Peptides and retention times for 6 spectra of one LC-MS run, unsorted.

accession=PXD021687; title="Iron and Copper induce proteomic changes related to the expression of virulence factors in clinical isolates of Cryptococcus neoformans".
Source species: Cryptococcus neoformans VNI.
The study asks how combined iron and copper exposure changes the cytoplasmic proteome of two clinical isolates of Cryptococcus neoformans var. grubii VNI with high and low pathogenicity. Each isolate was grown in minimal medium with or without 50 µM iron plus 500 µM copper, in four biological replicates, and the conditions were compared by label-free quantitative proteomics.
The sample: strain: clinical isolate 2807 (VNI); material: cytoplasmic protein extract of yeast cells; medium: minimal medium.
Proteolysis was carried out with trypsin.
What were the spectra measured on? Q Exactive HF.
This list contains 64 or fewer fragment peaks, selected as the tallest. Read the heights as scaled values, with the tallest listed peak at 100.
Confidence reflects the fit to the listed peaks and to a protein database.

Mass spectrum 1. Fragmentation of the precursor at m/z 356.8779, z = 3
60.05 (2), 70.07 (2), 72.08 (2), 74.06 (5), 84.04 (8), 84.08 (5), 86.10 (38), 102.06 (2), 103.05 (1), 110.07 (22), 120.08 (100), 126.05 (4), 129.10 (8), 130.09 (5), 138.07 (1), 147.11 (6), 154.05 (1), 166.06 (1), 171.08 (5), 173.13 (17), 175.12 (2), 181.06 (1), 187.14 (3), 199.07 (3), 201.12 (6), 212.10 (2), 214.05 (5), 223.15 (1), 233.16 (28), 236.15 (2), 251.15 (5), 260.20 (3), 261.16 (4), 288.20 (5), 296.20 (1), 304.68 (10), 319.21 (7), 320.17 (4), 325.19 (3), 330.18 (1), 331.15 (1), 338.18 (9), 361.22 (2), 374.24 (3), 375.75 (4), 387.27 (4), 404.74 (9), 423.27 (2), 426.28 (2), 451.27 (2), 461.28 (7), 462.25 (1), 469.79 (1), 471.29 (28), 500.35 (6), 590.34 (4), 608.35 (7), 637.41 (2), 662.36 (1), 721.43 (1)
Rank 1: FLSLHPNLK (0.99)
Peak annotations:
60.05 imm. S
70.07 imm. P
74.06 y1^2+
84.08 imm. K-NH3
86.10 imm. L/I
110.07 imm. H
120.08 imm. F
129.10 y1-H2O
130.09 y1-NH3
147.11 y1
173.13 internal LS-CO
201.12 internal LS
212.10 internal PN
223.15 internal LH-CO
233.16 a2
236.15 y4^2+
251.15 internal LH
260.20 y2
261.16 b2
304.68 y5^2+
320.17 internal SLH-H2O
325.19 internal PNL
330.18 b3-H2O
338.18 internal SLH
361.22 y6^2+
374.24 y3
404.74 y7^2+
451.27 internal LSLH
461.28 b4
462.25 internal LHPN
471.29 y4
608.35 y5
721.43 y6
Recorded at 57.3 min

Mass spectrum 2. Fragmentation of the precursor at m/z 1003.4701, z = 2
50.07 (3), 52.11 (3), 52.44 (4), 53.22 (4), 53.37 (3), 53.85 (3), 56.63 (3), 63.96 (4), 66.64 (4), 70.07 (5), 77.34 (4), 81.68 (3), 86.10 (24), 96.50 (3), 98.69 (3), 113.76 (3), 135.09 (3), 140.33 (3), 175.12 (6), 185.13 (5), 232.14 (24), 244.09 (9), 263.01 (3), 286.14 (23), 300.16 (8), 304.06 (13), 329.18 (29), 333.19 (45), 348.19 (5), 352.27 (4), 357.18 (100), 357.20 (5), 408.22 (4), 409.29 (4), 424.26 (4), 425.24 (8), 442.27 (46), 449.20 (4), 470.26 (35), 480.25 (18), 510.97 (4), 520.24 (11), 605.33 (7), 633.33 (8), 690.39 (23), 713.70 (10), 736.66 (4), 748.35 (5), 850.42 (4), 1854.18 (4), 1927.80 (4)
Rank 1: IGDAIYDGYTSC(+57.02)PLFTGR (0.99)
Peak annotations:
70.07 imm. P
86.10 imm. L/I
175.12 y1
185.13 internal AI
232.14 y2
244.09 internal GDA
286.14 b3
300.16 internal DAI
329.18 a4
333.19 y3
348.19 internal AIY
357.18 b4
442.27 a5
449.20 internal IYDG
470.26 b5
480.25 y4
605.33 a6
633.33 b6
690.39 y6
748.35 b7
850.42 y7
Recorded at 104.9 min

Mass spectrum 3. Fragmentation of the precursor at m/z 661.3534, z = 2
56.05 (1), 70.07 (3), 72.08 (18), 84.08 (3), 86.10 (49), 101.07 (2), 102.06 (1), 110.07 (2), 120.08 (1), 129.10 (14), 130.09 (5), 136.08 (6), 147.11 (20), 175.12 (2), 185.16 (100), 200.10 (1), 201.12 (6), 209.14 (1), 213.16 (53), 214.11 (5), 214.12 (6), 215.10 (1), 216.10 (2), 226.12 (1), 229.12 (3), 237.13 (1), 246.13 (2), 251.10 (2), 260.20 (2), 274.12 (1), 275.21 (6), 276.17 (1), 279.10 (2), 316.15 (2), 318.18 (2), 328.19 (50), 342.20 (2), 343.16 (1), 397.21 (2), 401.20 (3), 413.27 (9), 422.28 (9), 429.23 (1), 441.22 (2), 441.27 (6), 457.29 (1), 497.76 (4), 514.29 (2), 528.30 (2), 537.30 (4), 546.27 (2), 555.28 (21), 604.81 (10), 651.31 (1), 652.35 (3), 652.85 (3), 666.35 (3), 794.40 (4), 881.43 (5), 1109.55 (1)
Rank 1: LVDLSQEDFKK (0.99)
Peak annotations:
72.08 imm. V
84.08 imm. K-NH3
86.10 imm. L/I
101.07 imm. Q
102.06 imm. E
120.08 imm. F
129.10 y1-H2O
130.09 y1-NH3
147.11 y1
185.16 a2
201.12 internal LS
213.16 b2
215.10 internal VD
216.10 internal SQ
229.12 internal DL
275.21 y2
276.17 internal FK
316.15 internal DLS
328.19 b3
413.27 a4
422.28 y3
441.22 y7^2+
441.27 b4
497.76 y8^2+
528.30 b5
537.30 y4
546.27 y9-H2O^2+
555.28 y9^2+
604.81 y10^2+
652.35 p-H2O^2+
652.85 p-H2O^2+ M+1
666.35 y5
794.40 y6
881.43 y7
1109.55 y9
Recorded at 53.0 min

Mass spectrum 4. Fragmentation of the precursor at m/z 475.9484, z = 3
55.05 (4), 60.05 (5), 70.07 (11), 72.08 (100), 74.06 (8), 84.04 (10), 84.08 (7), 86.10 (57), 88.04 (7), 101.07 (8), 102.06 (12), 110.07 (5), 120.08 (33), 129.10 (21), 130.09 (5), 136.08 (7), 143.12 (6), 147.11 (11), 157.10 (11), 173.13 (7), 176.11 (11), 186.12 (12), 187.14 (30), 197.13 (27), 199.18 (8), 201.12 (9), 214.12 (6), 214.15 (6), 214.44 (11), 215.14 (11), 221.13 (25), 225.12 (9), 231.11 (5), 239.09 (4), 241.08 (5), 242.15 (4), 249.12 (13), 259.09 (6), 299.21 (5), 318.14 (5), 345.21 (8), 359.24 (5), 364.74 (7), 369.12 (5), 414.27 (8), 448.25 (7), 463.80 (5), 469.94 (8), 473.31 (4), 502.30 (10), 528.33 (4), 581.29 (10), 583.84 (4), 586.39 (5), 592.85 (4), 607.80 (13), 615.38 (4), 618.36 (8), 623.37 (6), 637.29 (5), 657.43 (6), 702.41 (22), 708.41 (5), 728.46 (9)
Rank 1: QLEEVVAAIKPTK (0.99)
Peak annotations:
70.07 imm. P
72.08 imm. V
74.06 y1^2+
84.04 imm. E-H2O
84.08 imm. K-NH3
86.10 imm. L/I
101.07 a1
102.06 imm. E
129.10 y1-H2O
130.09 y1-NH3
147.11 y1
214.15 a2
225.12 b2-NH3
241.08 internal EE-H2O
242.15 b2
259.09 internal EE
345.21 y3
364.74 y7^2+
414.27 y8^2+
463.80 y9^2+
469.94 p-H2O^3+
473.31 y4
528.33 y10^2+
581.29 b5-H2O
583.84 y11-H2O^2+
586.39 y5
592.85 y11^2+
657.43 y6
728.46 y7
Recorded at 63.4 min

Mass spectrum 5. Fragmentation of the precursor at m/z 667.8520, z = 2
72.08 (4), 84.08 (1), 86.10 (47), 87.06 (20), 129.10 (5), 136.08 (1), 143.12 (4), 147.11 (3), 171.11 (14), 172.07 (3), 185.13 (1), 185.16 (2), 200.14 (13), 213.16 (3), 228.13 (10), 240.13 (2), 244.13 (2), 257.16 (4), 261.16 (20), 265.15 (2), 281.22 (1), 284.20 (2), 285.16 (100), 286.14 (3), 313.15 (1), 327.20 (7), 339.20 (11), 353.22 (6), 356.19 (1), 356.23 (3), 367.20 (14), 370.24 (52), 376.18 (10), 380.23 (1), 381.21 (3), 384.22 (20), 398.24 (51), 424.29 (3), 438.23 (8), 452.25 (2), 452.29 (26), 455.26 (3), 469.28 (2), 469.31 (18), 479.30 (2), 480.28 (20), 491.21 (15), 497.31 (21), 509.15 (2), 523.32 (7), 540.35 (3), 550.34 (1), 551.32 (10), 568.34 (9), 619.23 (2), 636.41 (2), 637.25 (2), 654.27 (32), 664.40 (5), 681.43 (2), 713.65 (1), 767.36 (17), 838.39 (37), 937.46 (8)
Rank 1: LGNLVAIYDDNK (0.99)
Peak annotations:
72.08 imm. V
84.08 imm. K-NH3
86.10 imm. L/I
87.06 imm. N
129.10 y1-H2O
136.08 imm. Y
143.12 a2
147.11 y1
171.11 b2
172.07 internal GN
185.13 internal AI
185.16 internal LV-CO
200.14 internal NL-CO
213.16 internal LV
228.13 internal NL
244.13 y2-NH3
257.16 a3
261.16 y2
284.20 internal LVA
285.16 b3
327.20 internal NLV
370.24 a4
376.18 y3
380.23 b4-H2O
381.21 b4-NH3
384.22 internal GNLV
398.24 b4
469.31 a5
479.30 b5-H2O
480.28 b5-NH3
491.21 y4
497.31 b5
540.35 a6
550.34 b6-H2O
551.32 b6-NH3
568.34 b6
637.25 y5-NH3
654.27 y5
664.40 b7-NH3
681.43 b7
767.36 y6
838.39 y7
937.46 y8
Recorded at 79.2 min

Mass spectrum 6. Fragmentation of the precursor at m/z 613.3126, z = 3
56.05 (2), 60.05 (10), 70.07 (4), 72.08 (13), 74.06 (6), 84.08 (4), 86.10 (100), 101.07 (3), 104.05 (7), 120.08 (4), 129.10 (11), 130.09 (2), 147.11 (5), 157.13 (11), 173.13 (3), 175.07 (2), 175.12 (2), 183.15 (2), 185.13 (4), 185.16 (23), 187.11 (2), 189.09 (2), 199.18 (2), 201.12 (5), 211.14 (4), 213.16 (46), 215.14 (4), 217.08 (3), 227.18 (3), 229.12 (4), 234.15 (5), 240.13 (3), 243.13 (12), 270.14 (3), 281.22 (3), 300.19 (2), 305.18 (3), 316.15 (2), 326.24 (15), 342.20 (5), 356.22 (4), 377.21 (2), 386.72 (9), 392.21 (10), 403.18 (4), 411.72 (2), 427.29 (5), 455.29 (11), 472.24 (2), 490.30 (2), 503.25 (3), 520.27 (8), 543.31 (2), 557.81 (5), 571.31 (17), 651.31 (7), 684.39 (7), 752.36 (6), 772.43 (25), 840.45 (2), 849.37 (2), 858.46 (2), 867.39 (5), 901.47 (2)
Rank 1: KVDEVISSLDTMQSASK (0.99)
Peak annotations:
60.05 imm. S
72.08 imm. V
74.06 y1^2+
84.08 imm. K-NH3
86.10 imm. L/I
101.07 imm. Q
104.05 imm. M
129.10 y1-H2O
130.09 y1-NH3
147.11 y1
173.13 internal IS-CO
175.07 internal SS
189.09 internal DT-CO
201.12 internal IS
211.14 b2-NH3
217.08 internal DT
229.12 internal EV
234.15 y2
300.19 internal VIS
305.18 y3
316.15 internal SLD
342.20 internal EVI
377.21 b7-H2O^2+
392.21 y4
403.18 internal SSLD
472.24 b4
503.25 y5-NH3
520.27 y5
543.31 a5
571.31 b5
651.31 y6
684.39 b6
752.36 y7
840.45 b8-H2O
849.37 y8-H2O
858.46 b8
867.39 y8
Likely co-fragmented peptide: VLIEPSVNSIR (2+, m/z 613.86): y1 175.12, b2 213.16, b3 326.24, b4 455.29, y7 772.43, y8 901.47
Recorded at 70.3 min